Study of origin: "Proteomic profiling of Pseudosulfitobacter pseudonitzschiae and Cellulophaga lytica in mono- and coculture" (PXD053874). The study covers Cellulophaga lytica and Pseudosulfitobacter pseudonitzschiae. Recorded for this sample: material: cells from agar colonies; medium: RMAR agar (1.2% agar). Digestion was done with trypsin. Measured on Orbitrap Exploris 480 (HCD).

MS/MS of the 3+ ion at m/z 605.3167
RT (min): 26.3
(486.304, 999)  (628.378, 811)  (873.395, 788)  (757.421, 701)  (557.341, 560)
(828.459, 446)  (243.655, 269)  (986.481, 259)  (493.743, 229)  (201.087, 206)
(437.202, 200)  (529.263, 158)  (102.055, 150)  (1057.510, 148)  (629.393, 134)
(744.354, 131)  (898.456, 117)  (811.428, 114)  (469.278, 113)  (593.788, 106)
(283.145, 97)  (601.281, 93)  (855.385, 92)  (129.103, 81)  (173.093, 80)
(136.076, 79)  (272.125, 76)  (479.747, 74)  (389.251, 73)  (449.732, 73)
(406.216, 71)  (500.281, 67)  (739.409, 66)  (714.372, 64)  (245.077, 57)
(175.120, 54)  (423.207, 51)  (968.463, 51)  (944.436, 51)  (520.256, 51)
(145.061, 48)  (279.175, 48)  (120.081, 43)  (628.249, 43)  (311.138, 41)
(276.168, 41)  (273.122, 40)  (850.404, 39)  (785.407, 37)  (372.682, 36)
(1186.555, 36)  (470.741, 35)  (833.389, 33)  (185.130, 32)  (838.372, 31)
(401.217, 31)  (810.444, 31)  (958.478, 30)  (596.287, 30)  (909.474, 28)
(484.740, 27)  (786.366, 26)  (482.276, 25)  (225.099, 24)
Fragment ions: y1 +R = 175.120, y2 +T = 276.168, y3 +L = 389.251, y4 +P = 486.304, y4++ = 243.655, y5 +A = 557.341, y5++ = 279.175, y6 +A = 628.378, y7 +E = 757.421, y8 +A = 828.459, b2 +SG = 145.061, b3 +Q = 273.122, b4 +K = 401.217, b5 +V = 500.281, b7 +ED = 744.354, b7++ = 372.682, b8 +E = 873.395, b8++ = 437.202, b9 +L = 986.481, b9++ = 493.743, b10 +A = 1057.510, b10++ = 529.263, b11 +E = 1186.555, b11++ = 593.788, y4-NH3 = 469.278, y7-H2O = 739.409, y8-H2O = 810.444, y8-NH3 = 811.428, y8-NH3++ = 406.216, b5-H2O = 482.276, b8-H2O = 855.385, b9-H2O = 968.463, b9-H2O++ = 484.740, b10-H2O++ = 520.256, internal-AE-CO = 173.093, internal-LA = 185.130, internal-AE = 201.087, internal-ED = 245.077, internal-AEA = 272.125, imm. E = 102.055
What it could be:
* SGQKVEDELAEAAPLTR (prob. 0.99)
Modified residues: none | Formula: C76H128N22O29 | Precursor error: +3.6 ppm | Explained intensity: 85% | Protein match: cytochrome-c oxidase (Celly_2050, F0RE97)